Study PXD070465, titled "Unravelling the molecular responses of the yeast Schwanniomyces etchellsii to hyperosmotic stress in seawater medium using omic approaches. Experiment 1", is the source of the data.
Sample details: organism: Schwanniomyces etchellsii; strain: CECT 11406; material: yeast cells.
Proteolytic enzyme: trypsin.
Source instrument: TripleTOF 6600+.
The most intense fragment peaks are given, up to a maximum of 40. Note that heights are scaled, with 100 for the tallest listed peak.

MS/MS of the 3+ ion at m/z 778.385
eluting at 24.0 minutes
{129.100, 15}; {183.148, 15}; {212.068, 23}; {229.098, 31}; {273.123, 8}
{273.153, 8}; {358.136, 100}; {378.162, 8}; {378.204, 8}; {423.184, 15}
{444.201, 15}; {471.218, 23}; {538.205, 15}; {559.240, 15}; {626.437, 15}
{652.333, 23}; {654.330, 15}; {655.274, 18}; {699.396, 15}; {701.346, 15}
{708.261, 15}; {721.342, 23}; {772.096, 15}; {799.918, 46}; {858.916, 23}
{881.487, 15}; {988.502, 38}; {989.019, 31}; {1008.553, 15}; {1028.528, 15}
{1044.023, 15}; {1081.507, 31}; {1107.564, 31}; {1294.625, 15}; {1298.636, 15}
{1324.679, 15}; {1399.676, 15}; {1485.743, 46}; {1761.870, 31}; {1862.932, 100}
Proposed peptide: NNEITYLSFETVNRPSYASK [90%]
Modifications: none
Matched intensity: 47%
Cleavages seen: 6 of 19
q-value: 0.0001
Precursor neutral mass: 2332.133 Da
Residues whose order the peaks leave open: N1-E3, S8-R14, P15-K20
Matched peaks:
1862.932	y16
358.136	b3
1485.743	y13
799.918	y14^2
988.502	y17^2
1761.870	y15
212.068	b2-NH3
471.218	b4
652.333	y6
1044.023	y18-H2O^2
378.204	ITY internal